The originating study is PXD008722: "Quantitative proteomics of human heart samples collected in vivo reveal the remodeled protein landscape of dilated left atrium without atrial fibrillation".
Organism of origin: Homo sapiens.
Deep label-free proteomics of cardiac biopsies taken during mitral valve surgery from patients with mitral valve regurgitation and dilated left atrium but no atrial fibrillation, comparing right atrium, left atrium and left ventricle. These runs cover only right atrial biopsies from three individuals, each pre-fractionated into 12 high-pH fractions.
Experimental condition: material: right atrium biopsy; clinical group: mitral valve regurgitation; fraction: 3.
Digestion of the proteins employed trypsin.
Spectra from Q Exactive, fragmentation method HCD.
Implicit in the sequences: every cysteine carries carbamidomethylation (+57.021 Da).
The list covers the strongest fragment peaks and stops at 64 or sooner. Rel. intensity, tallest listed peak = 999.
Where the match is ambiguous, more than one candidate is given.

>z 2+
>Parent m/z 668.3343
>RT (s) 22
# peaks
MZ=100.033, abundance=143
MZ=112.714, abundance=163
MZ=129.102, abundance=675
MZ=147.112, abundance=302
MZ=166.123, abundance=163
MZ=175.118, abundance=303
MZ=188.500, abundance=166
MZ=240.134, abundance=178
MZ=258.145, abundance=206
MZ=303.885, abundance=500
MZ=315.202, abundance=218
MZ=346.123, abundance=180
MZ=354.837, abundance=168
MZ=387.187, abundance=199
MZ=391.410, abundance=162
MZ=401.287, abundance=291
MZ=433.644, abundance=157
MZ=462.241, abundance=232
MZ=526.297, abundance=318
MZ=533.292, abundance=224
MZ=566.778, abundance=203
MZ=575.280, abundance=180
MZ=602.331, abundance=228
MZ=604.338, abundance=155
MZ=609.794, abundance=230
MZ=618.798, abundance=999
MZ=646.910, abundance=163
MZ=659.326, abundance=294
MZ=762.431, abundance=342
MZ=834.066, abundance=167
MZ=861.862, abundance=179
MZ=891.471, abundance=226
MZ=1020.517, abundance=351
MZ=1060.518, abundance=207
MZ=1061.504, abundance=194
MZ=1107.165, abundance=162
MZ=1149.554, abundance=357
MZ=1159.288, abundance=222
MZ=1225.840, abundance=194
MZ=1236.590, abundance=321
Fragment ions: y1 +K (147.112) | y4 +KEE (533.292) | y6 +TK (762.431) | y7 +E (891.471) | y8 +E (1020.517) | y9 +E (1149.554) | y9(2+) (575.280) | y10 +S (1236.590) | y10(2+) (618.798) | b9 (1060.518) | y1-18 (129.102) | y2-18 (258.145) | y3-18 (387.187) | y9-17(2+) (566.778) | y10-18(2+) (609.794) | prec-18(2+) (659.326) | int(SEE) (346.123)
Rank 1: VSEEETKKEEK - secure, 99%
PTMs: none
Chemical formula: C55H94N14O24
Matched intensity: 53%
From protein: Protein NOXP20 (FAM114A1, Q8IWE2)
Location: 410-420
Organism: Homo sapiens